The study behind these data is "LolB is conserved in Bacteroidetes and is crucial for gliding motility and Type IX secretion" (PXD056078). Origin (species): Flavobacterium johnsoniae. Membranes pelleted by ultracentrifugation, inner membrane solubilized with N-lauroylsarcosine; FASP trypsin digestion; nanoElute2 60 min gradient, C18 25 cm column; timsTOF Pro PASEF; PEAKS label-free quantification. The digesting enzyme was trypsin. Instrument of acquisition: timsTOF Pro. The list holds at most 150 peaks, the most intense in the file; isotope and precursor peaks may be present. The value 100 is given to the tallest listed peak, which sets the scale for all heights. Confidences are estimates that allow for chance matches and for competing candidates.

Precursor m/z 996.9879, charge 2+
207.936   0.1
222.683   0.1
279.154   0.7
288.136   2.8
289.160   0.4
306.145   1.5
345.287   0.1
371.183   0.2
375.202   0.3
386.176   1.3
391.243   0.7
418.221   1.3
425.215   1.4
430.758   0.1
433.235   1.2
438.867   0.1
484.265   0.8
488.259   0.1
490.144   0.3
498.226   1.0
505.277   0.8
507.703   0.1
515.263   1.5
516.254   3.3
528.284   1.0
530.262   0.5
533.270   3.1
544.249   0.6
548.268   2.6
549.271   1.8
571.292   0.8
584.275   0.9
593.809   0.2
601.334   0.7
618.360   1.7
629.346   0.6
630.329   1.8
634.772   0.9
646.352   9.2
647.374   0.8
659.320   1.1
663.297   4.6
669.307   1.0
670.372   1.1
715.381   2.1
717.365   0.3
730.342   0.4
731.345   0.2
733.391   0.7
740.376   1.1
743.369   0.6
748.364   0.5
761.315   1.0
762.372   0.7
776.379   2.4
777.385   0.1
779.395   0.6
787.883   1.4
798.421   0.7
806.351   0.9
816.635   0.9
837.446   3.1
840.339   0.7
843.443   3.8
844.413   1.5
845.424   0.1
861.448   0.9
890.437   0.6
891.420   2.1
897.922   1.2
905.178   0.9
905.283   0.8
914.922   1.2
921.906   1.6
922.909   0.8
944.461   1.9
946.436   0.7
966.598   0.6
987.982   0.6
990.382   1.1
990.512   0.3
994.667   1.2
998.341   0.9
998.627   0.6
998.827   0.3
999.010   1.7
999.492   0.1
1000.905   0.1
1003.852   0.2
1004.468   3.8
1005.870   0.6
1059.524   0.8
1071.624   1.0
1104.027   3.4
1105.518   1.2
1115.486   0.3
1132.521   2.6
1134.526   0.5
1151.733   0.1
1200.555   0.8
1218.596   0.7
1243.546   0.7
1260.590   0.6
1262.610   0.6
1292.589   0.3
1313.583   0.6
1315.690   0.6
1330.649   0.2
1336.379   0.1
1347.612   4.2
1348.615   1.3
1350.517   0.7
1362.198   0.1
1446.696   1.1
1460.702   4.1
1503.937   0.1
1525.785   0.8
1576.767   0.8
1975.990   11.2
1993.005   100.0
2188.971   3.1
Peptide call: GTFINISQQNNLDDQSAK
Chance of being right: 99%
Modifications: none | Calculated monoisotopic mass: 1991.9548 Da | Explained intensity: 27% | Backbone bonds with an ion: 12 of 17 | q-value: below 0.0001
Peak assignments: [(288.136, "b3-H2O"), (306.145, "b3"), (375.202, "FIN internal"), (433.235, "y4"), (505.277, "a5"), (515.263, "b5-H2O"), (516.254, "b5-NH3"), (530.262, "y5-H2O"), (533.270, "b5"), (548.268, "y5"), (549.271, "y5 13C"), (618.360, "a6"), (646.352, "b6"), (663.297, "y6"), (715.381, "b7-H2O"), (733.391, "b7"), (776.379, "y7"), (777.385, "y7 13C"), (787.883, "y14 2+"), (843.443, "b8-H2O"), (844.413, "y15 2+"), (861.448, "b8"), (890.437, "y8"), (987.982, "prec-H2O 2+"), (1004.468, "y9"), (1115.486, "y10-NH3"), (1132.521, "y10"), (1200.555, "b11-NH3"), (1243.546, "y11-NH3"), (1260.590, "y11"), (1347.612, "y12"), (1348.615, "y12 13C"), (1460.702, "y13")]